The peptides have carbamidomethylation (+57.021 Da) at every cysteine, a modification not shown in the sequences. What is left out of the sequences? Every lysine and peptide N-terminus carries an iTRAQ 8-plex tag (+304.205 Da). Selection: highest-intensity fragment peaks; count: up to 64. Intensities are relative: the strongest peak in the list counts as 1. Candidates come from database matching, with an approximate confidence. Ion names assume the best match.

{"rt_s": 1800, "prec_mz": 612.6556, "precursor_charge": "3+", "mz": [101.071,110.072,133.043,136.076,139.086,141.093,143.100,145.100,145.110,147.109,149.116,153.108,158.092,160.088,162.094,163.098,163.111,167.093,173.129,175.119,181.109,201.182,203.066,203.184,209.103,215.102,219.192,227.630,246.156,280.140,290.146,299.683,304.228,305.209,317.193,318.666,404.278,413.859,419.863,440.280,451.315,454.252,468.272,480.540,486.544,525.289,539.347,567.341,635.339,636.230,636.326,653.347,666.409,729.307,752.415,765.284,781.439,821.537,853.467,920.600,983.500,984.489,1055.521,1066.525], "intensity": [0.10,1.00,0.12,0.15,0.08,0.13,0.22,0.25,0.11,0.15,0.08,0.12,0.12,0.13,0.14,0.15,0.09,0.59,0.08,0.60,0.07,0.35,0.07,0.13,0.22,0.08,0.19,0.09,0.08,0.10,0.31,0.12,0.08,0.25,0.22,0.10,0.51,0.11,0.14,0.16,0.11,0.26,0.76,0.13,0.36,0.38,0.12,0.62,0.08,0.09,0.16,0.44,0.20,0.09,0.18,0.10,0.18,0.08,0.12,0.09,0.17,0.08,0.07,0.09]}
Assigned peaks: {"175.119": "y1", "246.156": "y2", "317.193": "y3", "454.252": "y4", "227.630": "y4^2", "525.289": "y5", "653.347": "y6", "752.415": "y7", "853.467": "y8", "1055.521": "y10", "468.272": "b1", "567.341": "b2", "666.409": "b3", "781.439": "b4", "983.500": "b6", "158.092": "y1-NH3", "636.326": "y6-NH3", "318.666": "y6-NH3^2", "440.280": "a1", "539.347": "a2", "181.109": "int AH-CO", "203.066": "int DS", "209.103": "int AH", "215.102": "int VD", "280.140": "int AHA", "101.071": "immonium Q", "110.072": "immonium H", "136.076": "immonium Y"}
Proposed peptide: YVVDSDTVQAHAAR
Chance of being right: 99%
Modifications: only the fixed ones
Theoretical neutral mass: 1834.9480 Da
Precursor mass error: -1.7 ppm
Intensity explained: 54%
Cleavages seen: 12 of 13
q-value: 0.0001
Species: Homo sapiens

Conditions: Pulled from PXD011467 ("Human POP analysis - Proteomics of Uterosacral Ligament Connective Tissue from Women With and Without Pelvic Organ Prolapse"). Biological source: Homo sapiens. Experimental condition: material: uterosacral ligament connective tissue. Cleavage enzyme: trypsin. Mass spectrometer used: Q Exactive.